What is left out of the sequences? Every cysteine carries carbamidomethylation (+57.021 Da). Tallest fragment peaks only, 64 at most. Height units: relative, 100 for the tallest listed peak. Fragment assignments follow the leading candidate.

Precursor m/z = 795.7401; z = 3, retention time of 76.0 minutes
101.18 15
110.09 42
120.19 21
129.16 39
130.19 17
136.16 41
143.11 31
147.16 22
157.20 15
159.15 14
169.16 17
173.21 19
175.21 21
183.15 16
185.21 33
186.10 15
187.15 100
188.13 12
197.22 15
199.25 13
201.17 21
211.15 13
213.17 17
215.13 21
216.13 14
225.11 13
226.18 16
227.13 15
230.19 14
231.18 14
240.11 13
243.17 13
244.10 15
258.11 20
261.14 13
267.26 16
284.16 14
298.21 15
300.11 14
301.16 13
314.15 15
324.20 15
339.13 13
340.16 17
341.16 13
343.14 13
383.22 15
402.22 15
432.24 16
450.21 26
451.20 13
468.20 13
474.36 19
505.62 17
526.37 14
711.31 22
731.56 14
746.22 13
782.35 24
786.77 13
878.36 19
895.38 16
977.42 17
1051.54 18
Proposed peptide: none found
Neutral mass: 2384.198 Da

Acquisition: Proteins were cut into peptides with trypsin. Spectra from Orbitrap Fusion Lumos. Fragment tolerance: 0.5 m/z.